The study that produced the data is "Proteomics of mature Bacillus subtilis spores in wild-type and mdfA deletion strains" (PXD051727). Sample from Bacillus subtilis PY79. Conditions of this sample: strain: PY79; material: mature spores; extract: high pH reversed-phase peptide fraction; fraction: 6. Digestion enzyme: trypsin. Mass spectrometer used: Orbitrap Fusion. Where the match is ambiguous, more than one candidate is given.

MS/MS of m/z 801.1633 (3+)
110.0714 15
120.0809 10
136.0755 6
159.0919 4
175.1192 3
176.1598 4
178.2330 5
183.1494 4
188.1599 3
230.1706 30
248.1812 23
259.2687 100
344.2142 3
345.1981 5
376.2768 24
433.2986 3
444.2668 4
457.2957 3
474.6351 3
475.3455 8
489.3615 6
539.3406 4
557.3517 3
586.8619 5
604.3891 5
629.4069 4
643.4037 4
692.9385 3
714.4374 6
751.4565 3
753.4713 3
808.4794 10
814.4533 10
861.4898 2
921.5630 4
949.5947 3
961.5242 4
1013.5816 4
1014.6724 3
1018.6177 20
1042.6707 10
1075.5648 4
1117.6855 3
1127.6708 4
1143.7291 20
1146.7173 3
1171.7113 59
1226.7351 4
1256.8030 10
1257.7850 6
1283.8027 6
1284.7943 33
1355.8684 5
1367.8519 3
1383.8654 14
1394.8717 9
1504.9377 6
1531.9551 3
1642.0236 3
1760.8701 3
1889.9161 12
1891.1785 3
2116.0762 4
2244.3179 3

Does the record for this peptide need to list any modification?
Modified: yes (a TMT 6/10/11-plex tag on the N-terminus, a TMT 6/10/11-plex tag on K4 and a TMT 6/10/11-plex tag on K15).

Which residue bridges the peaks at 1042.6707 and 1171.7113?
A residue mass of 129.0426, that of glutamate (E), matches the observed gap of 129.0406.

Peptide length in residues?
It contains 15 residues.

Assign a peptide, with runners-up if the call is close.
(+229.16)-DVIK(+229.16)QELVPLGFEVK(+229.16) (99%)

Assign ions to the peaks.
120.08 = immonium F, 230.17 = cleaved tag, 345.20 = b(1), 376.28 = y(1), 444.27 = b(2), 475.35 = y(2), 539.34 = b(3)-H2O, 557.35 = b(3), 604.39 = y(3), 751.46 = y(4), 808.48 = y(5), 921.56 = y(6), 1014.67 = a(5), 1018.62 = y(7), 1042.67 = b(5), 1117.69 = y(8), 1171.71 = b(6), 1256.80 = a(7), 1284.79 = b(7), 1355.87 = a(8), 1383.87 = b(8)

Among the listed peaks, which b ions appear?
b1, b2, b3, b5, b6, b7 and b8.

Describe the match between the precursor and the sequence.
Against the calculated m/z of 801.1606, the error is +3.3 ppm.

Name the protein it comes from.
Uroporphyrinogen-III synthase (hemD, P21248), residues 147 to 161.